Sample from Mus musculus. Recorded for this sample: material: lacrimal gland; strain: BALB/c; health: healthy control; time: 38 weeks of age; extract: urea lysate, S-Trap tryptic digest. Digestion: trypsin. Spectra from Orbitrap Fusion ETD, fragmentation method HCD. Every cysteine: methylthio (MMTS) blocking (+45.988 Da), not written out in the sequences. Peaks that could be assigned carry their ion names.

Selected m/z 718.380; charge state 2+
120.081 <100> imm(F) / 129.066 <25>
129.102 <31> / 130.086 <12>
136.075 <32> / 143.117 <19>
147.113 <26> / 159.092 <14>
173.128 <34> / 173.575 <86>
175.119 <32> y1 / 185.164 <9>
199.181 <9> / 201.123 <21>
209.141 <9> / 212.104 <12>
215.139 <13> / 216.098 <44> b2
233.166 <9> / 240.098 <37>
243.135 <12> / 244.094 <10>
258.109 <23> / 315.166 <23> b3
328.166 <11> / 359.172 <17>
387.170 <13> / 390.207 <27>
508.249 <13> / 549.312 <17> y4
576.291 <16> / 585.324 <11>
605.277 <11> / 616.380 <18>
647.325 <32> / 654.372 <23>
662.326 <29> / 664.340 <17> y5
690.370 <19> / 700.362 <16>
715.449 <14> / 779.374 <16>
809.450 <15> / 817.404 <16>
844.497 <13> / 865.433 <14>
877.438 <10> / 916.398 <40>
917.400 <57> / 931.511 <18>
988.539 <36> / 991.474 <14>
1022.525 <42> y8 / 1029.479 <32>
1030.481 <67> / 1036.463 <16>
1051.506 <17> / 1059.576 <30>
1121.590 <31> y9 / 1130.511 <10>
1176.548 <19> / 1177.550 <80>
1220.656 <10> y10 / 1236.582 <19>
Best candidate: SQVVTEKDFLNR
Match confidence: 0.90
Modifications: none | Monoisotopic mass: 1434.7467 Da | Intensity explained: 20% | Taxon: Mus musculus | Neutral mass: 1434.745 Da | Specificity: one end was not made by the enzyme